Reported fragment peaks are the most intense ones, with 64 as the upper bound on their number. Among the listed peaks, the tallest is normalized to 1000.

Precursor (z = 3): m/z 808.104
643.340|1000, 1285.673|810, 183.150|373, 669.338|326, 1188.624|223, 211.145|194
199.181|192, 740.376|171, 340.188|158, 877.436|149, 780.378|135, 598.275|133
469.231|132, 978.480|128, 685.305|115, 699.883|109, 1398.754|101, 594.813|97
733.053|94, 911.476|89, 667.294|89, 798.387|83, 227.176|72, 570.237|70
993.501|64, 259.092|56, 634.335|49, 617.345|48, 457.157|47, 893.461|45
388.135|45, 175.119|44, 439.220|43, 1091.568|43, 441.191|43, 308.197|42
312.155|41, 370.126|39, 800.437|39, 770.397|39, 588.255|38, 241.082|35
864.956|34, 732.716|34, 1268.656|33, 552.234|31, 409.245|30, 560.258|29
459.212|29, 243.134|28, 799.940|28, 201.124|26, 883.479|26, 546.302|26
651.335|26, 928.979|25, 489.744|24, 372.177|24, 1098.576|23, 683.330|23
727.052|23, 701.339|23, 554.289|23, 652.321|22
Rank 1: LIPIEEESILPPLTHAPYYAR (99%)
Modifications: none
Theoretical neutral mass: 2421.2944 Da
Intensity explained: 86%
Bond coverage: 14 of 20
Residues whose order the peaks leave open: P3-I4, P17-A20
Peak labels: y11++ (643.340), y11 (1285.673), internal IP-CO (183.150), y5 (669.338), y10 (1188.624), internal IP (211.145), a2 (199.181), y6 (740.376), internal PIE (340.188), y7 (877.436), internal PIEEE (598.275), internal PIEE (469.231), y8 (978.480), internal PIEEES (685.305), y12++ (699.883), y12 (1398.754), y10++ (594.813), b8 (911.476), b2 (227.176), y17++ (993.501), internal EE (259.092), y11-H2O++ (634.335), internal PPLTHA (617.345), b8-H2O (893.461), internal EEE (388.135), y1 (175.119), y7++ (439.220), y9 (1091.568), internal LPP (308.197), internal EEE-H2O (370.126), y14++ M+1 (800.437), internal EE-H2O (241.082), y19+++ (732.716), y11-NH3 (1268.656), internal PPLT (409.245), internal EESI (459.212), internal IE (243.134), y14++ (799.940), internal SI (201.124), a8 (883.479), internal PPLTH (546.302), y16++ (928.979), y8++ (489.744), internal IEE (372.177), y19++ (1098.576)

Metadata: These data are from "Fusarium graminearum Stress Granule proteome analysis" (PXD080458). Sample source (organism): Fusarium graminearum. The sample: extract: stress granule-enriched fraction. The enzyme used for digestion was trypsin. The peptides were measured on Q Exactive.